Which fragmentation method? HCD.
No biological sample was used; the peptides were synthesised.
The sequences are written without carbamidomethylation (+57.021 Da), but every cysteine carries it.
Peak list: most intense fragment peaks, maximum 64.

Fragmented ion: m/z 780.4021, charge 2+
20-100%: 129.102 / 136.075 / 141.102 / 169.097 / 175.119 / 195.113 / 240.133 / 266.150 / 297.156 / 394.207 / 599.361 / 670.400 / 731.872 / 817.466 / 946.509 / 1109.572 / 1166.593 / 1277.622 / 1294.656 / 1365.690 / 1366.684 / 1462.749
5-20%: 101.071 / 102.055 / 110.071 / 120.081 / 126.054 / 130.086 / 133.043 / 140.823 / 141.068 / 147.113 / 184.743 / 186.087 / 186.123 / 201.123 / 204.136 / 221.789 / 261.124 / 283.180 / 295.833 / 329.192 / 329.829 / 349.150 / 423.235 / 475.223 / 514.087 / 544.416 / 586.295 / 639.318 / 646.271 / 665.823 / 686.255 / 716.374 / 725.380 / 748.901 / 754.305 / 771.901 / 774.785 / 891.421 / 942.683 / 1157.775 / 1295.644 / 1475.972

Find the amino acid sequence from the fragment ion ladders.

Precursor: m/z 780.4021; charge: 2+; neutral mass: 1558.790 Da.

y series, read from the C-terminus, starting from water plus a proton (19.018):
y1 175.119: +156.101 = R
y3 329.192: +154.073 = a gap, perhaps G + P
y(n) 599.361: +270.169 = a gap that this step does not resolve
y(n) 670.400: +71.039 = A
y(n) 817.466: +147.066 = F
y(n) 946.509: +129.043 = E
y(n) 1109.572: +163.063 = Y
y(n) 1166.593: +57.021 = G
y(n) 1294.656: +128.063 = Q
y(n) 1365.690: +71.034 = A
y(n) 1462.749: +97.059 = P
Intact peptide (MH+) less the final y ion: 97.05 = P

Reading from the N-terminal end, the b series starts at a proton (1.007):
b2 195.113: +194.106 = tentatively P + P
b3 266.150: +71.037 = A
b4 394.207: +128.057 = Q

That gives PPAQGYEFA[270.169 Da][154.073 Da]R; these steps do not settle the rest.

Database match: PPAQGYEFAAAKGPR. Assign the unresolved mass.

270.169 Da is AAK, whose residues add up to 270.169.
154.073 Da is GP, whose residues add up to 154.074.
Whole peptide: calculated 1558.789 Da, measured 1558.790.

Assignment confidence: 0.99
Fragment assignments: 101.071 -> imm. Q | 102.055 -> imm. E | 120.081 -> imm. F | 136.075 -> imm. Y | 141.102 -> int PA-CO | 169.097 -> int PA | 175.119 -> y1+ | 186.087 -> int QG | 186.123 -> int KG | 195.113 -> b2+ | 266.150 -> b3+ | 297.156 -> int PAQ | 329.192 -> y3+ | 349.150 -> int QGY | 394.207 -> b4+ | 599.361 -> y6+ | 639.318 -> y12-NH3++ | 670.400 -> y7+ | 731.872 -> y14++ | 817.466 -> y8+ | 946.509 -> y9+ | 1109.572 -> y10+ | 1166.593 -> y11+ | 1277.622 -> y12-NH3+ | 1294.656 -> y12+ | 1365.690 -> y13+ | 1366.684 -> y13+ 13C | 1462.749 -> y14+